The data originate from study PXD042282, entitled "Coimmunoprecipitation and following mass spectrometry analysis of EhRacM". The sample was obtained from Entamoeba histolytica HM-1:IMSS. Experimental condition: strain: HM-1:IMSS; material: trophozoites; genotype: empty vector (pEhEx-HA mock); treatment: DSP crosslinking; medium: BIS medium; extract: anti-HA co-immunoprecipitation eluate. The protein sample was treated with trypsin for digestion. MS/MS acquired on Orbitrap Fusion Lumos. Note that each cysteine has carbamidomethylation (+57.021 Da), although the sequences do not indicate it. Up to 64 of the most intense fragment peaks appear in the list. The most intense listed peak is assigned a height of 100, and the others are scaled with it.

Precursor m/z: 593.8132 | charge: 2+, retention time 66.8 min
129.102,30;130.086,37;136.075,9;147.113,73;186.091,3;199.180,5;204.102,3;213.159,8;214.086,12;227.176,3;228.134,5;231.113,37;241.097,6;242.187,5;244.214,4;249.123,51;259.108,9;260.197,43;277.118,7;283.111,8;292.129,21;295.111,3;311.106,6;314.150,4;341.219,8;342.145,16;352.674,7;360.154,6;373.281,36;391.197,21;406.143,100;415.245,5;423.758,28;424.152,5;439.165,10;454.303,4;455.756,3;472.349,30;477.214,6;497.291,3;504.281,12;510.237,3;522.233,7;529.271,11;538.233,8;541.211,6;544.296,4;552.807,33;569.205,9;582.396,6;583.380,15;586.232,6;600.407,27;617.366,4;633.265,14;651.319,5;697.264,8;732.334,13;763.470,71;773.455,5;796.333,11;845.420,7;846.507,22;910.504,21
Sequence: EFM[Oxidation]YQVLLK, probability 0.99
Modified residues: oxidation on M3
Cleavages seen: 7 of 8
From protein: Malate dehydrogenase, putative (EHI_165350, C4M213)
Location: 16-24
Annotated peaks:
129.102,30 y1-H2O;130.086,37 y1-NH3;136.075,9 Y immonium;147.113,73 y1;186.091,3 none;199.180,5 LL-CO internal;204.102,3 none;213.159,8 VL internal;214.086,12 none;227.176,3 LL internal;228.134,5 QV internal;231.113,37 none;241.097,6 none;242.187,5 y2-H2O;244.214,4 none;249.123,51 a2;259.108,9 b2-H2O;260.197,43 y2;277.118,7 b2;283.111,8 M[Oxidation]Y-CO internal;292.129,21 YQ internal;295.111,3 FM[Oxidation] internal;311.106,6 M[Oxidation]Y internal;314.150,4 none;341.219,8 QVL internal;342.145,16 none;352.674,7 none;360.154,6 b3-CH4SO;373.281,36 y3;391.197,21 YQV internal;406.143,100 b3-H2O;415.245,5 none;423.758,28 y7-CH4SO 2+;424.152,5 b3;439.165,10 M[Oxidation]YQ internal;454.303,4 QVLL internal;455.756,3 y7 2+;472.349,30 y4;477.214,6 none;497.291,3 none;504.281,12 YQVL internal;510.237,3 none;522.233,7 none;529.271,11 none;538.233,8 M[Oxidation]YQV internal;541.211,6 none;544.296,4 none;552.807,33 none;569.205,9 b4-H2O;582.396,6 none;583.380,15 y5-NH3;586.232,6 FM[Oxidation]YQ internal;600.407,27 y5;617.366,4 none;633.265,14 none;651.319,5 none;697.264,8 b5-H2O;732.334,13 none;763.470,71 y6;773.455,5 none;796.333,11 b6-H2O;845.420,7 none;846.507,22 y7-CH4SO;910.504,21 y7